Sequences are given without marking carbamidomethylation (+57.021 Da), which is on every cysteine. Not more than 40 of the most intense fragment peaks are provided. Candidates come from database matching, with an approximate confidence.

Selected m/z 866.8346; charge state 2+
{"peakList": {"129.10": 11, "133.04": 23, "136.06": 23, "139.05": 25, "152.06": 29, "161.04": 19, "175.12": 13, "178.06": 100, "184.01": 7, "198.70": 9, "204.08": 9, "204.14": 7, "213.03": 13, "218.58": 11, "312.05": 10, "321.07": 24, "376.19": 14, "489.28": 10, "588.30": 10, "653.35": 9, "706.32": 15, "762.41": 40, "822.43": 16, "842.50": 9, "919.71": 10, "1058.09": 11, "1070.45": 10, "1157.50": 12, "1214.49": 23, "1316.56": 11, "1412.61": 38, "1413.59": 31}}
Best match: CCPTGSGFCGCISNR, probability 0.99
Modifications: only the fixed ones; Chemical formula: C66H105N23O24S4; Calculated monoisotopic mass: 1731.6586 Da; Intensity explained: 30%; Bond coverage: 8 of 14; Taxon: Planoprotostelium fungivorum; Order not shown by the fragments: P3-T4, G7-C9, G10-C11, S13-N14
Fragment matches:
mz,ion
1412.61,y13
321.07,b2
1214.49,y11
133.04,a1
706.32,y6
376.19,y3
175.12,y1
1157.50,y10
1070.45,y9
489.28,y4

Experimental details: Organisms in this study: Lodderomyces parapsilosis and Planoprotostelium fungivorum. Conditions of this sample: material: amoeba trophozoite cytoplasmic granules; medium: 2 mM phosphate buffer with Candida parapsilosis as food; extract: 2% acetic acid extract of membrane pellet, 10 kDa concentrated. The proteins were cleaved with trypsin. The instrument was Q Exactive HF.